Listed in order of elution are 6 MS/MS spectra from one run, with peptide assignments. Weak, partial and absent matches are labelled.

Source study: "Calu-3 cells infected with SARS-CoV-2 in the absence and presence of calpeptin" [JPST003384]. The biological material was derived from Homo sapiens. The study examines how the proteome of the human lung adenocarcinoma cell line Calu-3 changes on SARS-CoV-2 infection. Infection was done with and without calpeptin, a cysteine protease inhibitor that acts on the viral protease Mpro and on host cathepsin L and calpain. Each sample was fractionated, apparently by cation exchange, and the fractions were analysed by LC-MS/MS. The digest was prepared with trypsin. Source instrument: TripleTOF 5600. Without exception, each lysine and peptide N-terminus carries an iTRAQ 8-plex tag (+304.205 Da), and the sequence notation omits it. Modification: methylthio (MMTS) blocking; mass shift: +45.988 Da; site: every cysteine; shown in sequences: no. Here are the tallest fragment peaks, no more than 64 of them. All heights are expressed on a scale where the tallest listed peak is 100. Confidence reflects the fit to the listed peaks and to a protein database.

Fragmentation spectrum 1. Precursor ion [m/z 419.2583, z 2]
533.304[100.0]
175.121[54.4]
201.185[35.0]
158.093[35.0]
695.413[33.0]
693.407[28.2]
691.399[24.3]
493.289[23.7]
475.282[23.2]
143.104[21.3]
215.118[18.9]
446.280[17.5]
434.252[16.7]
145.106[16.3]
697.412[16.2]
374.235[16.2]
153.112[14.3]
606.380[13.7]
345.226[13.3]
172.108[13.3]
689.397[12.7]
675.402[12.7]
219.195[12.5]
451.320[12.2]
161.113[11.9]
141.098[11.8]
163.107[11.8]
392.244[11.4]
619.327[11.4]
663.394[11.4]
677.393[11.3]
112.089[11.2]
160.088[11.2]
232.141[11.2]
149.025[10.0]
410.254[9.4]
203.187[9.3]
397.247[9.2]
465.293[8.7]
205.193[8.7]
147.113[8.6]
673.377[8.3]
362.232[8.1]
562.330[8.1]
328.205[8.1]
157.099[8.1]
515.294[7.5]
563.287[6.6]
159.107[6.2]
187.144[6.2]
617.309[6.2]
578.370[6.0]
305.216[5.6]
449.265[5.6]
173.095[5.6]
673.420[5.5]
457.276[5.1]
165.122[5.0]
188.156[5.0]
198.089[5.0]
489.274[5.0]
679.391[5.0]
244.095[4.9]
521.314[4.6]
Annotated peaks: no assignments
Plausible peptides: no peptide assigned
Precursor neutral mass: 836.502 Da

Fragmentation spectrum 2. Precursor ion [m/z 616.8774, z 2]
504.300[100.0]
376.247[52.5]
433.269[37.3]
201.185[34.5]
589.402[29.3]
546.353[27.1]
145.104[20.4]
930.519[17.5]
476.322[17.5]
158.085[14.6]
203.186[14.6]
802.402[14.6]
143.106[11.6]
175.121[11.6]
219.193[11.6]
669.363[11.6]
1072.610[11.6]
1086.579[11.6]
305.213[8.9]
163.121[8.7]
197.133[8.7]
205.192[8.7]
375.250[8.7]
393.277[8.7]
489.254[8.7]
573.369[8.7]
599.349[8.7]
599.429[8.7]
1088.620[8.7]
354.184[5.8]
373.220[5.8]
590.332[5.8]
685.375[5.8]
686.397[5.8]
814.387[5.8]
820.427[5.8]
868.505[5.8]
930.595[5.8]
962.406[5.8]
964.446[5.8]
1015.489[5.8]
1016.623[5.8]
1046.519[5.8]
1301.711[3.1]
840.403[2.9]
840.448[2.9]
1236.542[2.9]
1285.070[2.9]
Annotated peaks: no assignments
Plausible peptides: no confident match
Precursor neutral mass: 1231.740 Da

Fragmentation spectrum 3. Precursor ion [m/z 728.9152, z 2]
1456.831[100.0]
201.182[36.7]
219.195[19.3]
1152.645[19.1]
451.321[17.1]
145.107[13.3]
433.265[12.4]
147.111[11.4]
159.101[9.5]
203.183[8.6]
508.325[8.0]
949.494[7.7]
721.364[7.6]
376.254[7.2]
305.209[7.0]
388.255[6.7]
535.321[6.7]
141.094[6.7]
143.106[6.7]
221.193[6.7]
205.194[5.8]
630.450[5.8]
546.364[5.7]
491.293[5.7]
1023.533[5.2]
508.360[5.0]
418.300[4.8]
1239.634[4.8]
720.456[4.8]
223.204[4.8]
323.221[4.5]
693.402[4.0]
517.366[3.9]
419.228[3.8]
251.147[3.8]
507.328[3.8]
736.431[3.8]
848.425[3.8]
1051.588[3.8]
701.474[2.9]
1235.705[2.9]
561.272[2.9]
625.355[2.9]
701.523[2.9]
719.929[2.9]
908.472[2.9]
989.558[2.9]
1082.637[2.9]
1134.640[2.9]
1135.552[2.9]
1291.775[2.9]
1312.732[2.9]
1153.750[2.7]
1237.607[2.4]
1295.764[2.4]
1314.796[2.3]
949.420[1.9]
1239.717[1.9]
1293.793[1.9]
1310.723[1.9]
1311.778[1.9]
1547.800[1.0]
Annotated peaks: no assignments
Plausible peptides: not identified
Precursor neutral mass: 1455.816 Da

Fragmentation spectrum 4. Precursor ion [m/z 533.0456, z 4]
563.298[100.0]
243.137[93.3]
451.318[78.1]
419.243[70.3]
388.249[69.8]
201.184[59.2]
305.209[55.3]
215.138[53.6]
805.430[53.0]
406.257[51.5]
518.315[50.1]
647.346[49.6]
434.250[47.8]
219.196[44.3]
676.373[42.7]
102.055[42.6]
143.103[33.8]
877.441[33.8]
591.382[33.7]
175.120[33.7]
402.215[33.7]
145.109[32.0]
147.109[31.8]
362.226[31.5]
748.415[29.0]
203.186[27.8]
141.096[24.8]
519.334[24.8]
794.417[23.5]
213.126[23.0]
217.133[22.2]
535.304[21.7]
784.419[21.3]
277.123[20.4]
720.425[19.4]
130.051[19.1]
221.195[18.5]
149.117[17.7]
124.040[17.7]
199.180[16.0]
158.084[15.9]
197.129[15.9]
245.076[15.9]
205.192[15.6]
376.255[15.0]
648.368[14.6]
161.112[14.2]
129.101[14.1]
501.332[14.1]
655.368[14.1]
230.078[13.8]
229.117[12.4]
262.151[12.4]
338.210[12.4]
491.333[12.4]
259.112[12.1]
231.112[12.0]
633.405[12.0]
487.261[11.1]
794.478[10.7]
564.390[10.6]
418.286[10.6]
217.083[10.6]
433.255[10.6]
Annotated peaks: no assignments
Plausible peptides: unknown
Precursor neutral mass: 2128.153 Da

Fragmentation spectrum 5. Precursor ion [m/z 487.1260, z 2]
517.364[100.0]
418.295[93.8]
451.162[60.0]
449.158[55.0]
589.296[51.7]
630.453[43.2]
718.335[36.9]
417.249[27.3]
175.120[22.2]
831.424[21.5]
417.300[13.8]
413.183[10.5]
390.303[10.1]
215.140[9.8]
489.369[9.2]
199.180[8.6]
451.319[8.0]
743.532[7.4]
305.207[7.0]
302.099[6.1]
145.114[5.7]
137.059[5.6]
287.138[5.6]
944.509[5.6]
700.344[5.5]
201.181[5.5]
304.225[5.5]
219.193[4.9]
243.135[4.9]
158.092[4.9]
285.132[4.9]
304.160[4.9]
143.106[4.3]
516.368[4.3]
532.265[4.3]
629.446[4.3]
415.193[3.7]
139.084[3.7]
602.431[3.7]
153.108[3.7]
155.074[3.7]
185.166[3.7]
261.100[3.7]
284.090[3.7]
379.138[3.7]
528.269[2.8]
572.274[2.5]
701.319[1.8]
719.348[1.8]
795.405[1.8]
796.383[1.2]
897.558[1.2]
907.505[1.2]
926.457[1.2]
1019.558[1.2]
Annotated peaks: no assignments
Plausible peptides: no confident match
Precursor neutral mass: 972.237 Da

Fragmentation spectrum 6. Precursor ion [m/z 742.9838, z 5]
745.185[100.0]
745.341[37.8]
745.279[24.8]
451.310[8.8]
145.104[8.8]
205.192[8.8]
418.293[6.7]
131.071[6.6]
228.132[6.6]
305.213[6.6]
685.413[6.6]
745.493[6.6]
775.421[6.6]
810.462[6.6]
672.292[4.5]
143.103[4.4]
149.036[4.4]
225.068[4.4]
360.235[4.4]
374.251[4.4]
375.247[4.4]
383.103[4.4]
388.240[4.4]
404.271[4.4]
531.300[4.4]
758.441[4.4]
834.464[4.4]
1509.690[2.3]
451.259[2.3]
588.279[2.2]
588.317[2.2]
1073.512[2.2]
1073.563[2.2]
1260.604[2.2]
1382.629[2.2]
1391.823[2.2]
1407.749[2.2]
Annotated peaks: no assignments
Plausible peptides: not identified
Precursor neutral mass: 3709.883 Da